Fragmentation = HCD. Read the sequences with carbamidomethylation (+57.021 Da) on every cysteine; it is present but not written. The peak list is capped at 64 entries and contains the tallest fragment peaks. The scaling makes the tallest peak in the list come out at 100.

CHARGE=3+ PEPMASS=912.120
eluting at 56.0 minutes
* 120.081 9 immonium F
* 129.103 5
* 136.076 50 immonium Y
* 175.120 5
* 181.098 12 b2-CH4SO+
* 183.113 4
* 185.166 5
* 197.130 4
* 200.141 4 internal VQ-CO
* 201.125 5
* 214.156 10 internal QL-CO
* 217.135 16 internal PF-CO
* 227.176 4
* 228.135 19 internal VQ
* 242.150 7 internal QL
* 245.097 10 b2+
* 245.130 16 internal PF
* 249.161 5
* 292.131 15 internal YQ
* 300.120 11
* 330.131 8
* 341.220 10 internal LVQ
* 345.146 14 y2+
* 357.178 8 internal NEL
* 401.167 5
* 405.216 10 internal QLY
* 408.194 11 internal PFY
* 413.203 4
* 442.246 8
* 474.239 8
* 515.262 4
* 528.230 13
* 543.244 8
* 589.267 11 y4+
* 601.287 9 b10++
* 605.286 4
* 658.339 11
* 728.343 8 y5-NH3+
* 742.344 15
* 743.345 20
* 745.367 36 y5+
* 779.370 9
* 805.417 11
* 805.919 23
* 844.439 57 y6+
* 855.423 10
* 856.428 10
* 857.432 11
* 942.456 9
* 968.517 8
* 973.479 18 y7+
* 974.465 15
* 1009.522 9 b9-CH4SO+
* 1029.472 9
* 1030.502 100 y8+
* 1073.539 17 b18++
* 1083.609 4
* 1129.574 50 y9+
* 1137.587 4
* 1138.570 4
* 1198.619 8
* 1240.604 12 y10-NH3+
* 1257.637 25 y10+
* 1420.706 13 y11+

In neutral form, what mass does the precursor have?
2733.338 Da, calculated as (m/z − 1.00728) × 3.

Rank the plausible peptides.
{"M(+15.99)PMNKNELVQLYQVGEVRPFYY": "highly likely, 95%"}
Another precursor seems to contribute: VLPSDLDLLLHMNNAR, 2+, precursor 910.99. Ions: y1+ 175.12, y5+ 605.29, y6+ 742.34, y7+ 855.42, y8+ 968.52